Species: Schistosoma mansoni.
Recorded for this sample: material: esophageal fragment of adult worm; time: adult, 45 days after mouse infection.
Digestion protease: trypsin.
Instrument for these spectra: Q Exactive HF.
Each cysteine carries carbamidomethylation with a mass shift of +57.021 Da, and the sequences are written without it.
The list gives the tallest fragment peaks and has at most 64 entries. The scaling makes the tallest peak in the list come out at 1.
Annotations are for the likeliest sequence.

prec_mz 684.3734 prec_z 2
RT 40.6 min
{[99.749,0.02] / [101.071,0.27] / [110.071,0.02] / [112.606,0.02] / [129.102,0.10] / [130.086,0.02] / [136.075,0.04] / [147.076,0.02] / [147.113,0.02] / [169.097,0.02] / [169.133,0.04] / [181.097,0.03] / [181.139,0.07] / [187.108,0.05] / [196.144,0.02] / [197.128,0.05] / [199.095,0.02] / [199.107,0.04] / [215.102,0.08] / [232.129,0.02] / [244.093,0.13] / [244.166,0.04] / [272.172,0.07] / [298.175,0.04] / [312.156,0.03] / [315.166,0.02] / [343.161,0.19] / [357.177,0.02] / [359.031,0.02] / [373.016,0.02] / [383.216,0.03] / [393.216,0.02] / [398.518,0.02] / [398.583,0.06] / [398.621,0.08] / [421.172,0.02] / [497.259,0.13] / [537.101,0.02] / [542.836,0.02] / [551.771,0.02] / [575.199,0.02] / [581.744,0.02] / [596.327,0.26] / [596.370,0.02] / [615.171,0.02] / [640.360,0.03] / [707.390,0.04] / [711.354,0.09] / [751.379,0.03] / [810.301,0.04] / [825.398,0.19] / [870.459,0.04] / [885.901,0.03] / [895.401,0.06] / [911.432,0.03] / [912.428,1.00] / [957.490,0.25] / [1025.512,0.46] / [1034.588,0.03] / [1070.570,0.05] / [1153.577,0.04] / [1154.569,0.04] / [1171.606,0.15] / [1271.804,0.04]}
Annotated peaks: 272.17: y2 +PR, 707.39: y6, 870.46: y7 +Y, 957.49: y8 +S, 1070.57: y9 +I, 1171.61: y10 +T, 197.13: b2 +VP, 298.18: b3 +T, 169.13: a2, 110.07: Imm-H, 136.08: Imm-Y
Ranked matches: {"VPTISYANHIPR": "99%"}
Mods: none; Precursor error: -2.5 ppm; Backbone bonds with an ion: 6 of 11; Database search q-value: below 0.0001; Precursor neutral mass: 1366.732 Da